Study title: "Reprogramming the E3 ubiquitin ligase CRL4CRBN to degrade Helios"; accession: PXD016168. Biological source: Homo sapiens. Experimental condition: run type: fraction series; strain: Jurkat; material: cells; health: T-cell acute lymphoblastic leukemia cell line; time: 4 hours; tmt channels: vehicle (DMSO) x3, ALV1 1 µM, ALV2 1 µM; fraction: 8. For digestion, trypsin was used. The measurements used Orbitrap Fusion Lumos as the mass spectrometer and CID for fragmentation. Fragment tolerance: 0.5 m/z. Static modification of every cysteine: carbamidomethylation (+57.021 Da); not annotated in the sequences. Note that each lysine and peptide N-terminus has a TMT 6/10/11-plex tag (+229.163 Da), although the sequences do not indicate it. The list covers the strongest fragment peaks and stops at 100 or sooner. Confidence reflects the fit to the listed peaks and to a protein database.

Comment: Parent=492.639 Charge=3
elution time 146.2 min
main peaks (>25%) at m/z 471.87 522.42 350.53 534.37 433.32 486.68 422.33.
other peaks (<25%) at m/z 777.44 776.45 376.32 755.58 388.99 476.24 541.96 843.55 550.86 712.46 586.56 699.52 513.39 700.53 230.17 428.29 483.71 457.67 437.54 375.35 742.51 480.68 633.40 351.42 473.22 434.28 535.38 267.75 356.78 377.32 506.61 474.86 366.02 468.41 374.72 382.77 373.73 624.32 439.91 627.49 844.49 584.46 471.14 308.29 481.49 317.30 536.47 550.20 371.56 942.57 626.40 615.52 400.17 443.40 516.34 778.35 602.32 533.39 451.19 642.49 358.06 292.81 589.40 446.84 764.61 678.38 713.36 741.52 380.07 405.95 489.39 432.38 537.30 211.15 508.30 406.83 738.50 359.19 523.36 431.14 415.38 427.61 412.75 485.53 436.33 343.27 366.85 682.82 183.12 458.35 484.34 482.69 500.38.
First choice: QLLQMVTGK
P(correct): 99%
Modifications: only the fixed ones; Share of listed intensity explained: 57%; Protein: Sentrin-specific protease 1 (SENP1, Q9P0U3); Protein's organism: Homo sapiens; Residues the ladder does not order: Q1-L3
Ions assigned: {"267.75": "y3^2+", "317.30": "y4^2+", "356.78": "b4^2+", "376.32": "y1", "377.32": "y1 13C", "382.77": "y5^2+", "422.33": "b5^2+", "433.32": "y2", "434.28": "y2 13C", "471.87": "b6^2+", "486.68": "p-H2O^3+", "522.42": "b7^2+", "534.37": "y3", "535.38": "y3 13C", "541.96": "b8-H2O^2+", "550.86": "b8^2+ or y8-H2O^2+", "584.46": "b3", "633.40": "y4", "712.46": "b4", "713.36": "b4 13C", "843.55": "b5", "844.49": "b5 13C"}